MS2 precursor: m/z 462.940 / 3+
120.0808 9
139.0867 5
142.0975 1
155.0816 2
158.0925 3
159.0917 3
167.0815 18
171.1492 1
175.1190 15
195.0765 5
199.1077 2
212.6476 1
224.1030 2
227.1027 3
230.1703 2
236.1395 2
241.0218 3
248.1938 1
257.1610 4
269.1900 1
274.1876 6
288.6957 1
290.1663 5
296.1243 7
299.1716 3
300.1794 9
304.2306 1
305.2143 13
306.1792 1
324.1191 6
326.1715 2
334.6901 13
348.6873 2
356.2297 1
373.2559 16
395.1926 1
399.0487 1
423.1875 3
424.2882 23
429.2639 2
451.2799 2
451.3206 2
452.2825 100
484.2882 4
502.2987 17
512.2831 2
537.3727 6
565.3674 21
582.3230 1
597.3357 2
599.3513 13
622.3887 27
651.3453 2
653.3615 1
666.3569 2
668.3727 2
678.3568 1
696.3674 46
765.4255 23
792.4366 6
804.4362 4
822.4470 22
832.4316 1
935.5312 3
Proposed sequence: [TMTpro]-FIGPS[Dehydrated]PEVVR
ID confidence: highly likely, 90%
Elemental formula: C59[13C]7H104N14[15N]2O16; Explained intensity: 78%; Bond coverage: 9 of 9; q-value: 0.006; Observed mass: 1385.798 Da; Stretches of unproven order: none
Labelled peaks:
* 452.2825 = b1
* 622.3887 = b3
* 765.4255 = y7
* 424.2882 = a1
* 822.4470 = y8
* 565.3674 = b2
* 167.0815 = int. PS[Dehydrated]
* 502.2987 = y4
* 373.2559 = y3
* 175.1190 = y1
* 334.6901 = y6++
* 599.3513 = y5
* 305.2143 = whole tag
* 300.1794 = y5++
* 120.0808 = F immonium
* 296.1243 = int. S[Dehydrated]PE
* 274.1876 = y2
* 537.3727 = a2
* 139.0867 = int. PS[Dehydrated]-CO
* 804.4362 = y8-H2O
* 484.2882 = y4-H2O
* 257.1610 = y2-NH3
* 158.0925 = y1-NH3
* 935.5312 = y9
* 227.1027 = int. PE
* 668.3727 = y6
* 326.1715 = int. PEV
* 651.3453 = y6-NH3
* 224.1030 = int. GPS[Dehydrated]
* 155.0816 = int. GP
* 199.1077 = int. PE-CO
* 356.2297 = y3-NH3
* 395.1926 = int. S[Dehydrated]PEV
* 582.3230 = y5-NH3

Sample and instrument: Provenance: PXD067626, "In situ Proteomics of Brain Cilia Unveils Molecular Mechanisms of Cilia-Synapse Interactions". Sample organism: Mus musculus. Recorded for this sample: extract: streptavidin-enriched biotinylated proteins; fraction: fraction 8. Proteolysis was carried out with trypsin. Fragment ions were generated by HCD.